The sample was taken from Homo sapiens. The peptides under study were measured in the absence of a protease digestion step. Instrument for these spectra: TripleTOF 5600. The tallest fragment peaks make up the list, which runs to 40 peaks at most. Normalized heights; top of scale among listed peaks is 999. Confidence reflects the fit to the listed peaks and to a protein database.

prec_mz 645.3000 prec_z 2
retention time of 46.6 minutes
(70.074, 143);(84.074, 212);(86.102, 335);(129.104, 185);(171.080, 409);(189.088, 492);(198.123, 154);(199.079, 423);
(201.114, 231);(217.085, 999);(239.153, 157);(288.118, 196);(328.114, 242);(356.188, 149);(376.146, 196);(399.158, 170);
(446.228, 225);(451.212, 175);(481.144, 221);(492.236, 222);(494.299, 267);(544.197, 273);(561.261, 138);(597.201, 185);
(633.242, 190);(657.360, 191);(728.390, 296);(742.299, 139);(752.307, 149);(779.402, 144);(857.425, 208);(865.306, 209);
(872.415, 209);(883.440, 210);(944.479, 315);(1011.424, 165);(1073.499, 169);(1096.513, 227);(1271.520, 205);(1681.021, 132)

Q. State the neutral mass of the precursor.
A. By the relation M = (m/z − 1.00728) × 2, M is 1288.585 Da.

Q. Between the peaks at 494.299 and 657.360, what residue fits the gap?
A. The spacing of 163.061 matches tyrosine (Y), whose residue mass is 163.063.

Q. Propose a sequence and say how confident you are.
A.
1. SEESEAYKSLF	confident, 99%

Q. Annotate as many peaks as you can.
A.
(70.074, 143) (?);(84.074, 212) (?);(86.102, 335) (?);(129.104, 185) (?);(171.080, 409) (?);(189.088, 492) (a2);(198.123, 154) (?);(199.079, 423) (?);
(201.114, 231) (?);(217.085, 999) (b2);(239.153, 157) (?);(288.118, 196) (int. SEA);(328.114, 242) (b3-H2O);(356.188, 149) (y6-NH3^2+);(376.146, 196) (?);(399.158, 170) (?);
(446.228, 225) (?);(451.212, 175) (?);(481.144, 221) (?);(492.236, 222) (?);(494.299, 267) (y4);(544.197, 273) (b5-H2O);(561.261, 138) (?);(597.201, 185) (?);
(633.242, 190) (b6);(657.360, 191) (y5);(728.390, 296) (y6);(742.299, 139) (?);(752.307, 149) (?);(779.402, 144) (?);(857.425, 208) (y7);(865.306, 209) (?);
(872.415, 209) (?);(883.440, 210) (?);(944.479, 315) (y8);(1011.424, 165) (b9);(1073.499, 169) (y9);(1096.513, 227) (?);(1271.520, 205) (?);(1681.021, 132) (?)